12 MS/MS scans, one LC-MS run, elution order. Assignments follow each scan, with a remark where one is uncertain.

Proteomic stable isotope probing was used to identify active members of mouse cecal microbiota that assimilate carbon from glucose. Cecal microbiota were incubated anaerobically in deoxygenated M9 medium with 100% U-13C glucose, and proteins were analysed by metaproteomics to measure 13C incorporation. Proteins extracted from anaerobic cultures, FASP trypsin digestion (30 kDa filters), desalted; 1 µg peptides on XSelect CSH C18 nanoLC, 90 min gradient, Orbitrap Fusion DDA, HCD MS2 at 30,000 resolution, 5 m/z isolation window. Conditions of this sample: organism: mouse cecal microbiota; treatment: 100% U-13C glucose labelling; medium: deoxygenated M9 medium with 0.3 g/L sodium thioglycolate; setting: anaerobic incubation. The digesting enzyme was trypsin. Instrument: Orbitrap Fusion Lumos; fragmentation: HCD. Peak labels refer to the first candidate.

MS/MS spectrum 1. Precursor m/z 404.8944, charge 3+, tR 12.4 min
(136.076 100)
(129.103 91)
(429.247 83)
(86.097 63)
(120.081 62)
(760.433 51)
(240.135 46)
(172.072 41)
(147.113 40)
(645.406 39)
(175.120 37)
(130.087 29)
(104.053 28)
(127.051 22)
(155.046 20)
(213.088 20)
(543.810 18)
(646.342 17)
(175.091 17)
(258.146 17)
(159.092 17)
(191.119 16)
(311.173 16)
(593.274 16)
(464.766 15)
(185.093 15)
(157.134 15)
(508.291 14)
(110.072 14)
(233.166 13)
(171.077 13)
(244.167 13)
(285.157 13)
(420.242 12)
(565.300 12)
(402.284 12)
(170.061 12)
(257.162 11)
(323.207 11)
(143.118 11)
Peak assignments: y1 = 175.120, y3 = 402.284, y6 = 645.406, y6++ = 323.207, y7 = 760.433, y8++ = 429.247, y9++ = 464.766, b2 = 172.072, b3 = 285.157, y8-H2O++ = 420.242, b2-NH3 = 155.046, a3 = 257.162, imm(L/I) = 86.097
Candidate peptides:
1) GNLAPDGSVVKR (99%)
Mass error: -0.7 ppm; Intensity explained: 37%

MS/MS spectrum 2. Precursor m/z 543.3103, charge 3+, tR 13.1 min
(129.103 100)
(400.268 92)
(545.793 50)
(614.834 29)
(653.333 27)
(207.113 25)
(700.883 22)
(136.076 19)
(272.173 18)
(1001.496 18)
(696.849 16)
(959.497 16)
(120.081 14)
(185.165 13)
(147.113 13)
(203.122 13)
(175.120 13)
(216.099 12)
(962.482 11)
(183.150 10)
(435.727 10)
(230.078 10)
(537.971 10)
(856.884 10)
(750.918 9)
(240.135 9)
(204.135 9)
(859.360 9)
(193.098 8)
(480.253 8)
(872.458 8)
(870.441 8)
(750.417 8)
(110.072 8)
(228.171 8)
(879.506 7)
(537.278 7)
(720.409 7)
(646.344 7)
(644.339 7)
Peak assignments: y1 = 147.113, y3 = 400.268, y8 = 959.497, y8++ = 480.253, y11++ = 644.339, y12++ = 700.883, y13++ = 750.417, b2 = 228.171, b11++ = 614.834, y1-H2O = 129.103, imm(F) = 120.081, y13++ M+1 = 750.918
Candidate peptides:
1) KVLAEKPAEFDPRK (90%)
Mass error: -0.2 ppm; Intensity explained: 47%

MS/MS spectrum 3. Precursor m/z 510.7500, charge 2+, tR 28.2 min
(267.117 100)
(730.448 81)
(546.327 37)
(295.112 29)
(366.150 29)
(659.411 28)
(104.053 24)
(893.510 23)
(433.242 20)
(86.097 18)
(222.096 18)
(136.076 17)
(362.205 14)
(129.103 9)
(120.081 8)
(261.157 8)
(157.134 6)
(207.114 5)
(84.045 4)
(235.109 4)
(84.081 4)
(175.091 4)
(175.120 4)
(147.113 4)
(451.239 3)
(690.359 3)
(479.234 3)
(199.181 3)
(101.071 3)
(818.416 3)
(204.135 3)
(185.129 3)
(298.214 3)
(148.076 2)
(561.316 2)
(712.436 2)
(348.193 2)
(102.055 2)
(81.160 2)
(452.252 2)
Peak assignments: y1 = 175.120, y4 = 561.316, y5 = 690.359, y6 = 818.416, a2 = 175.091, imm(E-H2O) = 84.045, imm(L/I) = 86.097, imm(Q) = 101.071, imm(E) = 102.055, imm(M) = 104.053
Candidate peptides:
1) MAQEWSLR (90%)
Mass error: -0.4 ppm; Intensity explained: 12%

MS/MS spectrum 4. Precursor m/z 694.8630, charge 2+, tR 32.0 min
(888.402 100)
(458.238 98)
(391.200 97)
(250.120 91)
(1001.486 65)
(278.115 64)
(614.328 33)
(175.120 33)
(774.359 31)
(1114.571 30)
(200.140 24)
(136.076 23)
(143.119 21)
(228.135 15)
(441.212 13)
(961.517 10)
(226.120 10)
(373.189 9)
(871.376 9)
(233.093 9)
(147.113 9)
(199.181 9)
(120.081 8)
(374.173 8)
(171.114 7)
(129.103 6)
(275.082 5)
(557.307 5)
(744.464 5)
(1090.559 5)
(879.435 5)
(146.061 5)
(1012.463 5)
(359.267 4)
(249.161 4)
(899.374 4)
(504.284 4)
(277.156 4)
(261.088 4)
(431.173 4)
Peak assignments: y1 = 147.113, b8 = 888.402, y1-H2O = 129.103, y2-H2O = 200.140, b8-NH3 = 871.376
Candidate peptides:
1) MNTNLQEGVALAK (55%)
2) NLANGMNSDILVK (10%)

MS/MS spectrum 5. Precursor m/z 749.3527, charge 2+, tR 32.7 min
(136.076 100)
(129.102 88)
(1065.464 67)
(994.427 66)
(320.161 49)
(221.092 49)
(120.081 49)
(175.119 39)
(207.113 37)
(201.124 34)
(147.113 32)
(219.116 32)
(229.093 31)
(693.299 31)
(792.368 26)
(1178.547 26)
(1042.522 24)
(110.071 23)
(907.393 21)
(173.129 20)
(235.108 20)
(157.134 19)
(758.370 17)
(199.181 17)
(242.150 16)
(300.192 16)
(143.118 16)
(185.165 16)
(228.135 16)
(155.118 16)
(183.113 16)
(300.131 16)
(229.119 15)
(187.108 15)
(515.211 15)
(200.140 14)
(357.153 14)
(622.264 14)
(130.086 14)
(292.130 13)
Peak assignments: y1 = 175.119, y5 = 622.264, y6 = 693.299, y7 = 792.368, y8 = 907.393, y9 = 994.427, y10 = 1065.464, y11 = 1178.547, b2 = 221.092, b3 = 320.161, imm(Y) = 136.076
Candidate peptides:
1) YGVLASDVAEC[Carbamidomethyl]TGR (99%)
Mass error: -1.4 ppm; Intensity explained: 42%

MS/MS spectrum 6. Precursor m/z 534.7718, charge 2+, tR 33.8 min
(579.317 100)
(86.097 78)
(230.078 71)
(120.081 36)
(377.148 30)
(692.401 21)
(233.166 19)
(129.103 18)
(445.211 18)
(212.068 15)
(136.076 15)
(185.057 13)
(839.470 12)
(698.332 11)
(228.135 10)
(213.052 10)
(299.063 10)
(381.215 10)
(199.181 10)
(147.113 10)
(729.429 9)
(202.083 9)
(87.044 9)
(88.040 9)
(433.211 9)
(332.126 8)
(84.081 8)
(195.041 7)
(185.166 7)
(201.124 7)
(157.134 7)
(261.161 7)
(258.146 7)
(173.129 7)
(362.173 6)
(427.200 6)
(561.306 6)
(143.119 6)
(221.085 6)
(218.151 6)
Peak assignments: y1 = 147.113, y2 = 218.151, y3 = 381.215, y5 = 579.317, y6 = 692.401, y7 = 839.470, b2 = 230.078, b3 = 377.148, y1-H2O = 129.103, y2-NH3 = 201.124, y5-H2O = 561.306, b2-H2O = 212.068, b2-NH3 = 213.052, a1 = 88.040, a2 = 202.083, int. FI-CO = 233.166, int. FI = 261.161, int. PTY = 362.173, int. PTYA = 433.211, imm(K-NH3) = 84.081, imm(L/I) = 86.097, imm(F) = 120.081, imm(Y) = 136.076
Candidate peptides:
1) DNFIPTYAK (99%)
Mass error: +0.3 ppm; Intensity explained: 77%

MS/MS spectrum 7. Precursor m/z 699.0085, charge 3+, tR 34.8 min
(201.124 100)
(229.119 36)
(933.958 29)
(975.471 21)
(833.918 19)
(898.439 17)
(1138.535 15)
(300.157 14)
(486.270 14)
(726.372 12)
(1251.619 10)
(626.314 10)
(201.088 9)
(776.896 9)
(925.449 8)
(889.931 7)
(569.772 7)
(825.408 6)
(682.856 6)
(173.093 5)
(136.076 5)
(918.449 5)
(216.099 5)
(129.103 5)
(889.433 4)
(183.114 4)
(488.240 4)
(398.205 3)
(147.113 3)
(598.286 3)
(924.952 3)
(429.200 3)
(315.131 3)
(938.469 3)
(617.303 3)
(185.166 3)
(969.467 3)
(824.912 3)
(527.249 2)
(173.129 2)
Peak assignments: y1 = 147.113, y5 = 486.270, y9 = 918.449, y10 = 975.471, y10++ = 488.240, y11 = 1138.535, y11++ = 569.772, y12 = 1251.619, y12++ = 626.314, y13++ = 682.856, y14++ = 726.372, y15++ = 776.896, y16++ = 833.918, y17++ = 898.439, y18++ = 933.958, b2 = 229.119, b3 = 300.157, b4 = 429.200, y1-H2O = 129.103, y12-H2O++ = 617.303, y16-H2O++ = 824.912, y16-NH3++ = 825.408, y17-H2O++ = 889.433, y17-NH3++ = 889.931, y18-H2O++ = 924.952, y18-NH3++ = 925.449, a2 = 201.124, int. AE-CO = 173.093, int. AE = 201.088, int. NT = 216.099, int. AEN = 315.131, imm(Y) = 136.076
Candidate peptides:
1) DLAENTSILYGGSC[Carbamidomethyl]KPGNAK (99%)
Mass error: -0.7 ppm; Intensity explained: 94%

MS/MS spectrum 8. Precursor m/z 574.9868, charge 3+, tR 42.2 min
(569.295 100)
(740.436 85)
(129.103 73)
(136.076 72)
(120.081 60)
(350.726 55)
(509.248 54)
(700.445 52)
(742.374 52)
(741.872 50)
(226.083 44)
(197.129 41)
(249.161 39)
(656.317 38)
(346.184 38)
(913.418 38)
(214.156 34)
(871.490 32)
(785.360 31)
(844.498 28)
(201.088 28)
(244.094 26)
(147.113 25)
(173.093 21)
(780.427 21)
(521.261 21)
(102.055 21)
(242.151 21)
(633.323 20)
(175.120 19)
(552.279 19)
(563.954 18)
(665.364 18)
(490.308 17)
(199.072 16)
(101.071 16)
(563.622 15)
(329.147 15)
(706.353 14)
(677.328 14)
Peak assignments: y1 = 147.113, y4 = 490.308, y6 = 700.445, y6++ = 350.726, y8 = 844.498, y14++ = 740.436, b2 = 244.094, y1-H2O = 129.103, b2-H2O = 226.083, b6-H2O = 677.328, b11-NH3++ = 552.279, a1 = 102.055, int. LAG = 242.151
Candidate peptides:
1) ENPPKELAGSPIVMIK (90%)
Mass error: -0.0 ppm; Intensity explained: 34%

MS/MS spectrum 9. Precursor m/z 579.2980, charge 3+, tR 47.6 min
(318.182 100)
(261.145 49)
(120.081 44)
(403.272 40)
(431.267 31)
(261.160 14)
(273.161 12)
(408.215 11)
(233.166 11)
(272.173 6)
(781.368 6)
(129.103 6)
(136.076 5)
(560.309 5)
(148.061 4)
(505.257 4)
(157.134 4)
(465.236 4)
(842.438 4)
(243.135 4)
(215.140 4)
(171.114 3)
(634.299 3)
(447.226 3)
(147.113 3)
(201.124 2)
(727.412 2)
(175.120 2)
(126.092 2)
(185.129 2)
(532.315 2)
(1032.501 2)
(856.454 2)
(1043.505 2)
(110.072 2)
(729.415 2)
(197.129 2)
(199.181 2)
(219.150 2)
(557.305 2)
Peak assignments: y1 = 175.120, y4 = 505.257, y5 = 634.299, y6 = 781.368, b8 = 842.438, imm(F) = 120.081
Candidate peptides:
1) KLSAQANEIFEGLC[Carbamidomethyl]R (90%)
Mass error: -0.1 ppm; Intensity explained: 16%

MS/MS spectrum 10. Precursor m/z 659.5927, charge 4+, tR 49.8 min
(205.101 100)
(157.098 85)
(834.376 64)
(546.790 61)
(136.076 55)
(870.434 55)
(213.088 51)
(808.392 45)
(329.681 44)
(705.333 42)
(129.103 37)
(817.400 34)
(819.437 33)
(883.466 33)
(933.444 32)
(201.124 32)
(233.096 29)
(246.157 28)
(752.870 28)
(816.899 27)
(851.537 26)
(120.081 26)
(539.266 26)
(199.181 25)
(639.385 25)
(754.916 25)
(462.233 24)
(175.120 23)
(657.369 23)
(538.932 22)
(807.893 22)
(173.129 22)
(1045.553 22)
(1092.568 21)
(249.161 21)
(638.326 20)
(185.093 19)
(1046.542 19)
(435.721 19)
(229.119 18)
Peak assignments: y1 = 175.120, y2 = 246.157, y4 = 462.233, y6++ = 329.681, y8 = 870.434, y8++ = 435.721, b13++ = 754.916, b14++ = 819.437, b15++ = 883.466, imm(F) = 120.081
Candidate peptides:
1) NLKFETLQLHVGQEQPDPVTDAR (90%)
Mass error: +0.6 ppm; Intensity explained: 23%

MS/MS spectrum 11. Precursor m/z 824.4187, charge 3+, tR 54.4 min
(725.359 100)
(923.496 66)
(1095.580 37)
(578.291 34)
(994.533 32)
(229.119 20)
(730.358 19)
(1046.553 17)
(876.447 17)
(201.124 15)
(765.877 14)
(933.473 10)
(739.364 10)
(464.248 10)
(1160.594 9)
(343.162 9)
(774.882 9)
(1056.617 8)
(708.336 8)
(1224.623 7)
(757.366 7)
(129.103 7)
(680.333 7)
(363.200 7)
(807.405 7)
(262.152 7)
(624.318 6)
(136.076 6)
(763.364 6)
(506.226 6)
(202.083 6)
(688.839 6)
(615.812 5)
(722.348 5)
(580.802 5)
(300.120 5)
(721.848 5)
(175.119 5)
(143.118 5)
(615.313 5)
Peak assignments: y1 = 175.119, y2 = 262.152, y3 = 363.200, y4 = 464.248, y5 = 578.291, y6 = 725.359, y8 = 923.496, y9 = 994.533, y10 = 1095.580, y11 = 1224.623, b2 = 229.119, b3 = 343.162, b4 = 506.226, b6 = 763.364, b7 = 876.447, b8 = 933.473, b9 = 1046.553, b10 = 1160.594, b10++ = 580.802, b11++ = 624.318, b12++ = 688.839, b13++ = 739.364, b14++ = 774.882, y6-NH3 = 708.336, y7-NH3 = 807.405, b11-H2O++ = 615.313, b12-NH3++ = 680.333, b13-H2O++ = 730.358, b14-H2O++ = 765.877, a2 = 201.124, int. NS = 202.083, imm(Y) = 136.076, b11-H2O++ M+1 = 615.812
Candidate peptides:
1) VENYKELGLNSETAVVFNTTSR (99%)
Mass error: +0.1 ppm; Intensity explained: 92%

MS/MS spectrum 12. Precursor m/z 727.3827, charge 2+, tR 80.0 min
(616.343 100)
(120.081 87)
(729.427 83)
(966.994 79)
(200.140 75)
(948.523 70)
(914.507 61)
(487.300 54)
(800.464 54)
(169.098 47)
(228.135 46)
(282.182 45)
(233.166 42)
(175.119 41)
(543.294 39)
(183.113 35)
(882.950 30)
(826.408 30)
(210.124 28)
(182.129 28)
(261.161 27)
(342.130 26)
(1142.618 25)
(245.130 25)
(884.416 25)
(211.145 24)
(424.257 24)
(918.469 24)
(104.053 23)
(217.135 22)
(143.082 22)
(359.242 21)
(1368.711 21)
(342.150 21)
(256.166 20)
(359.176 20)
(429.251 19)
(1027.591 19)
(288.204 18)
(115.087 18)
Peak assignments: y8 = 948.523, b2 = 228.135, b3 = 359.176, b2-H2O = 210.124, b3-NH3 = 342.150, a2 = 200.140, imm(M) = 104.053, imm(F) = 120.081
Candidate peptides:
1) QVMFPFLEMLAK (90%)
Mass error: -0.0 ppm; Intensity explained: 24%